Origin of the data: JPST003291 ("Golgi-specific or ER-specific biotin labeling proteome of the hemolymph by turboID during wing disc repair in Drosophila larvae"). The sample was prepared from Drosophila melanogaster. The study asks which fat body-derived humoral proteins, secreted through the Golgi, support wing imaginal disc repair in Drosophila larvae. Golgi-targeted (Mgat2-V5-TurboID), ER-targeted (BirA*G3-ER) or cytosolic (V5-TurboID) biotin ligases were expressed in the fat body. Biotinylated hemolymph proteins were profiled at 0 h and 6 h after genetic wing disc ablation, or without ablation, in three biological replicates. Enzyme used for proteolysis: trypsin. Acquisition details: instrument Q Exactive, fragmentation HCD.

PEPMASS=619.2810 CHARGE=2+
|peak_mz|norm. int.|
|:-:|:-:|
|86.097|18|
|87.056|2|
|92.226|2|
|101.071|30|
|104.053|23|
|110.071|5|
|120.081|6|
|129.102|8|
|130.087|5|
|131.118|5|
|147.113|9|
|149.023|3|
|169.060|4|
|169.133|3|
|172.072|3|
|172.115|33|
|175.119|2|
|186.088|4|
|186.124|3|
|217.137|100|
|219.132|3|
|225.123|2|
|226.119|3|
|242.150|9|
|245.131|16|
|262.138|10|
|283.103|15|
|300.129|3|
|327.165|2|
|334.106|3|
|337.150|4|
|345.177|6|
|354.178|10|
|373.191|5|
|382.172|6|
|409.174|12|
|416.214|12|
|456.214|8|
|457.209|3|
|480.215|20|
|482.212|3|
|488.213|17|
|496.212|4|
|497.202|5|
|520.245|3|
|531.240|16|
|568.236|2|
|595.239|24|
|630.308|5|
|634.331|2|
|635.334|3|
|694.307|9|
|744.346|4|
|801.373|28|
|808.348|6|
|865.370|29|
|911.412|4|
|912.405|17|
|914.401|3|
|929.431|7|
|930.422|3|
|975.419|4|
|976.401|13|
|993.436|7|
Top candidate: MLQGNVDAM(+15.99)DK
Confidence: 0.99
Chemical formula: C49H84N14O19S2; Theoretical neutral mass: 1236.5479 Da; Error: -0.3 ppm; Backbone bonds with an ion: 9 of 10; Taxon: Drosophila melanogaster; Measured neutral mass: 1236.547 Da
Ions assigned:
86.10: imm(L/I)
87.06: imm(N)
101.07: imm(Q)
104.05: imm(M)
129.10: y1-H2O
130.09: y1-NH3
147.11: y1
172.07: int(GN)
186.09: int(QG)
217.14: a2
242.15: int(LQ)
245.13: b2
262.14: y2
300.13: int(QGN)
334.11: int(DAM(+15.99))
345.18: y3-CH4SO
373.19: b3
409.17: y3
416.21: y4-CH4SO
480.22: y4
488.21: y9-H2O++
531.24: y5-CH4SO
595.24: y5
630.31: y6-CH4SO
694.31: y6
801.37: y8-CH4SO
808.35: y7
865.37: y8
929.43: y9-CH4SO
975.42: y9-H2O
976.40: y9-NH3
993.44: y9